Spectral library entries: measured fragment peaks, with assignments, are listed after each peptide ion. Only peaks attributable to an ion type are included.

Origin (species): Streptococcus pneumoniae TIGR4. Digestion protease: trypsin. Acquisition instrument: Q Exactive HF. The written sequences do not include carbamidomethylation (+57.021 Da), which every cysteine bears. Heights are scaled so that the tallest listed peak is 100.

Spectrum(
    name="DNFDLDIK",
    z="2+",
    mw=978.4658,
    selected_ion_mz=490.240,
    moz=np.array([84.0813, 86.0967, 87.0563, 88.0395, 120.0811, 129.1013, 130.0865, 147.1128, 201.1240, 202.0843, 212.0673, 213.0499, 229.1201, 230.0755, 260.1964, 263.1041, 344.1457, 375.2253, 488.3058, 603.3464]),
    height=np.array([39, 55, 12, 57, 42, 54, 40, 77, 16, 19, 18, 26, 24, 56, 100, 16, 28, 25, 37, 20]),
    assignment=["imm K-17", "imm L/I", "imm N", "a1", "imm F", "y1-18", "y1-17", "y1", "DL-28 internal", "a2", "b2-18", "b2-17", "DL internal", "b2", "y2", "FD internal", "DLD internal", "y3", "y4", "y5"]
)
Estimated confidence: 0.99

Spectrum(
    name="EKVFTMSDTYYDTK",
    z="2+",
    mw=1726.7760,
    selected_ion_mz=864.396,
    moz=np.array([120.0811, 129.1025, 136.0755, 147.1118, 240.1341, 248.1597, 258.1451, 339.2009, 357.2133, 363.1834, 504.2726, 526.2509, 689.3090, 790.3464, 992.4170, 1123.4478, 1224.5026, 1371.5781]),
    height=np.array([10, 100, 18, 14, 88, 38, 30, 21, 52, 15, 9, 23, 13, 17, 17, 13, 19, 26]),
    assignment=["imm F", "y1-18", "imm Y", "y1", "b2-18", "y2", "b2", "b3-18", "b3", "y3", "b4", "y4", "y5", "y6", "y8", "y9", "y10", "y11"]
)
Estimated confidence: 0.99

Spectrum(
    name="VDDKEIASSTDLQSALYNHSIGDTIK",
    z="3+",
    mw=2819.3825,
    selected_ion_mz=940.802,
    moz=np.array([260.1957, 330.1309, 359.1575, 361.2500, 391.1454, 458.2218, 533.2979, 569.2588, 587.2747, 700.3594, 701.3489, 733.4029, 771.3968, 870.4696, 984.5064, 1147.5895, 1161.5320, 1260.6636, 1331.6802, 1401.6790, 1418.7378]),
    height=np.array([49, 31, 24, 30, 20, 32, 58, 70, 100, 51, 24, 66, 31, 59, 51, 91, 31, 60, 24, 21, 58]),
    assignment=["y2", "b3", "DDK internal", "y3", "SSTD internal", "b4", "y5", "b5-18", "b5", "b6", "y13-17^2+", "y7", "b7", "y8", "y9", "y10", "b11", "y11", "y12", "y13-17", "y13"]
)
Estimated confidence: 0.99